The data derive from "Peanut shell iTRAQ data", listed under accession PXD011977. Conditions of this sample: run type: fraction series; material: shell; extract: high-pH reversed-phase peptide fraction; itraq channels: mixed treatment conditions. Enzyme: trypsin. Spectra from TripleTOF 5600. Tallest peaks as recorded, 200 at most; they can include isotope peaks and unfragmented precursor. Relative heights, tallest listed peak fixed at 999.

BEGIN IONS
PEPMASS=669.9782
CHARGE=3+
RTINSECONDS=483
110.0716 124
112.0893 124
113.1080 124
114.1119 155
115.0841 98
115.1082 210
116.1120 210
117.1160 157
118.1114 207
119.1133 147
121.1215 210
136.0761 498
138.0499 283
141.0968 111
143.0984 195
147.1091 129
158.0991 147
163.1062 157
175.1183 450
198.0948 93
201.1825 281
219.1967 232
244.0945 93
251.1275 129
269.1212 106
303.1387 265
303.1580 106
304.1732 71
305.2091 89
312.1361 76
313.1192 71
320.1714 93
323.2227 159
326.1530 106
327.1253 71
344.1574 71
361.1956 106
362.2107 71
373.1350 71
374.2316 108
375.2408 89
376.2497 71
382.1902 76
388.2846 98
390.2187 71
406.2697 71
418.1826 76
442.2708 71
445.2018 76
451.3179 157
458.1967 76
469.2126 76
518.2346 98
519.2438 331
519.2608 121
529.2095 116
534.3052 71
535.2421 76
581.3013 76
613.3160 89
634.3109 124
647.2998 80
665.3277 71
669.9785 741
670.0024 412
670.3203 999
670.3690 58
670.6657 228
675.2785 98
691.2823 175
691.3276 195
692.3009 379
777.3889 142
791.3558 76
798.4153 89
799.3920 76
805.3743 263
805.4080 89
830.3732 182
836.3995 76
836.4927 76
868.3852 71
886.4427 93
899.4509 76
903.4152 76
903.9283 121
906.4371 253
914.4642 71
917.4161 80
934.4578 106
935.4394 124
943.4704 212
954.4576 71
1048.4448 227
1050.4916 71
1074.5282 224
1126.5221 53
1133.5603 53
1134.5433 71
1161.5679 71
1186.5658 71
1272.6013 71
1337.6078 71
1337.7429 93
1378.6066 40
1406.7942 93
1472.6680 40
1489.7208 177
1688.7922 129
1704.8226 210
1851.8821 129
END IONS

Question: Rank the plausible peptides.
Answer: YRNEELENLRGDGTGER (0.99)

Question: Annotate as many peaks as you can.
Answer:
113.1080 reporter ion
114.1119 reporter ion
115.1082 reporter ion
116.1120 reporter ion
117.1160 reporter ion
118.1114 reporter ion
119.1133 reporter ion
121.1215 reporter ion
136.0761 Y immonium
175.1183 y1
251.1275 y5-H2O++
320.1714 b2
344.1574 y3-NH3
373.1350 int. NEE
445.2018 y4-NH3
519.2438 y5
675.2785 b5-NH3
692.3009 b5
777.3889 a6
805.3743 b6
830.3732 y8-NH3
917.4161 b16++
943.4704 y9-NH3
1074.5282 y10
1133.5603 a9
1161.5679 b9
1186.5658 y11-NH3
1472.6680 b12-NH3
1489.7208 b12
1688.7922 y15
1704.8226 b15